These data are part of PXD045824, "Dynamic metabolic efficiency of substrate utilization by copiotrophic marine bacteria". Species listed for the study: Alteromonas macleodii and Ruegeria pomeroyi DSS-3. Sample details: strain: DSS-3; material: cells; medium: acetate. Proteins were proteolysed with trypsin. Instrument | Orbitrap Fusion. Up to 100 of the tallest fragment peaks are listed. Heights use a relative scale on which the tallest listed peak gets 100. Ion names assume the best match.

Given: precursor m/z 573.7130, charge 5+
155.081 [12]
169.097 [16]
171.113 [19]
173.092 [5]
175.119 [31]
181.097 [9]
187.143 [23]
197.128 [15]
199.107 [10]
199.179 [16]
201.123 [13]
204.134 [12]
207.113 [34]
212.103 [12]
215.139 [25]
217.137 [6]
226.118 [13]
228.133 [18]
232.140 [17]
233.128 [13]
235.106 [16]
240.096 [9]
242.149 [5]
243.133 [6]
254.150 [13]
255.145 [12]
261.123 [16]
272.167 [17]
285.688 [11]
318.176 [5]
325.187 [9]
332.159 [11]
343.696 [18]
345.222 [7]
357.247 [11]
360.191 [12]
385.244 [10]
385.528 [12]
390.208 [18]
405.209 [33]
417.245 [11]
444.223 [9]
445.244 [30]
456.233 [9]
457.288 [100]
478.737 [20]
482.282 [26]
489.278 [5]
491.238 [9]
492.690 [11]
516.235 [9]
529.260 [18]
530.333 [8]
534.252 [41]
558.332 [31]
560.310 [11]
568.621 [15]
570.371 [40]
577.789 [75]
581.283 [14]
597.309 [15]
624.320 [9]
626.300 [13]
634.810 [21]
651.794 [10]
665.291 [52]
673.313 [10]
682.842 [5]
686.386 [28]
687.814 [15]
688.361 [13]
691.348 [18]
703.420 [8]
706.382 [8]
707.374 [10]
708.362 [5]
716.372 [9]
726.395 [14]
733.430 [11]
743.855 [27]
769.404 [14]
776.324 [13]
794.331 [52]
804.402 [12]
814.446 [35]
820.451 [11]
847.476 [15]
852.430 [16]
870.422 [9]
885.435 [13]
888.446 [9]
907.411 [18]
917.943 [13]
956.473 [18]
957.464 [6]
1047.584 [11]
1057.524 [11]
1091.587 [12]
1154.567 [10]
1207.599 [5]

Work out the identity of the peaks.
175.119 → y1 +R
232.140 → y2 +G
345.222 → y3 +L
482.282 → y4 +H
597.309 → y5 +D
885.435 → y7 +C(cam)K
956.473 → y8 +A
478.737 → y8^2+
1057.524 → y9 +T
529.260 → y9^2+
1154.567 → y10 +P
577.789 → y10^2+
385.528 → y10^3+
634.810 → y11^2+ +N
691.348 → y12^2+ +L
215.139 → b2 +LT
385.244 → b4 +GL
233.128 → y4-17^2+
626.300 → y11-17^2+
682.842 → y12-17^2+
197.128 → b2-18
254.150 → b3-18
847.476 → b16-17^2+
187.143 → a2
357.247 → a4
325.187 → int LNP

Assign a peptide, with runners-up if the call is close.
LTGLLTLKDTEQAVLNPTAC(cam)KDHLGR (prob. 99%)
Probable co-eluting peptide: LPAYLQQLEMESNGK (3+, m/z 574.29): y2 204.134, y3 318.176, y4 405.209, b4 445.244, y5 534.252, y6 665.291, b6 686.386, y7 794.331, b7 814.446, y8 907.411